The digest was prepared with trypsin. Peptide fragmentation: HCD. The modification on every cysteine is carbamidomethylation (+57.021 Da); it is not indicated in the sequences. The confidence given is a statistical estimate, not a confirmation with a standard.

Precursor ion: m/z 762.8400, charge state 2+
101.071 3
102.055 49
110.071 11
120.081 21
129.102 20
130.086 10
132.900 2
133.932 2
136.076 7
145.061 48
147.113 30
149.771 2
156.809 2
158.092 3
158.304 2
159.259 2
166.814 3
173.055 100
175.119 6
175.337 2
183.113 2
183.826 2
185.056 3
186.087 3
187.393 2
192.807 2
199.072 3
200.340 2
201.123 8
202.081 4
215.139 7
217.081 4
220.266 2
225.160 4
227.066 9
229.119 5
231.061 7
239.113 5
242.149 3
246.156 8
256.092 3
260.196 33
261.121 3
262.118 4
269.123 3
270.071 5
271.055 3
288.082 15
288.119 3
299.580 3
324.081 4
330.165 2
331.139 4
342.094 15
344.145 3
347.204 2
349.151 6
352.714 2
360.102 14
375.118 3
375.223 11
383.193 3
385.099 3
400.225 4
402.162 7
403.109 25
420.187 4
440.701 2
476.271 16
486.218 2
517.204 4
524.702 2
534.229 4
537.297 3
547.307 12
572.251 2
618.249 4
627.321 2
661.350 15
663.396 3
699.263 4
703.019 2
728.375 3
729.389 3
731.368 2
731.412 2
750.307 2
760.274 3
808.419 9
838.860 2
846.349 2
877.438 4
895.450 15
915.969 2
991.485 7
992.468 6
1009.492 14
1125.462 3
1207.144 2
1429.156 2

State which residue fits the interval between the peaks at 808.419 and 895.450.
Gap of 87.031 observed, consistent with residue mass 87.032 for serine (S).

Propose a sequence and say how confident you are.
[+43.0058]-EDDLNSFNATDLK, almost certain

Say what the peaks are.
147.113 is y1 | 260.196 is y2 | 375.223 is y3 | 476.271 is y4 | 547.307 is y5 | 661.350 is y6 | 808.419 is y7 | 895.450 is y8 | 1009.492 is y9 | 173.055 is b1 | 288.082 is b2 | 403.109 is b3 | 129.102 is y1-H2O | 130.086 is y1-NH3 | 877.438 is y8-H2O | 991.485 is y9-H2O | 992.468 is y9-NH3 | 270.071 is b2-H2O | 385.099 is b3-H2O | 699.263 is b6-H2O | 145.061 is a1 | 375.118 is a3 | 158.092 is NA-CO internal | 186.087 is NA internal | 199.072 is TD-H2O internal | 201.123 is DL-CO internal | 202.081 is NS internal | 217.081 is TD internal | 229.119 is DL internal | 231.061 is DD internal | 262.118 is FN internal | 288.119 is ATD internal | 330.165 is TDL internal | 331.139 is NSF-H2O internal | 344.145 is DDL internal | 349.151 is NSF internal | 402.162 is NATD internal | 420.187 is SFNA internal | 102.055 is imm E | 120.081 is imm F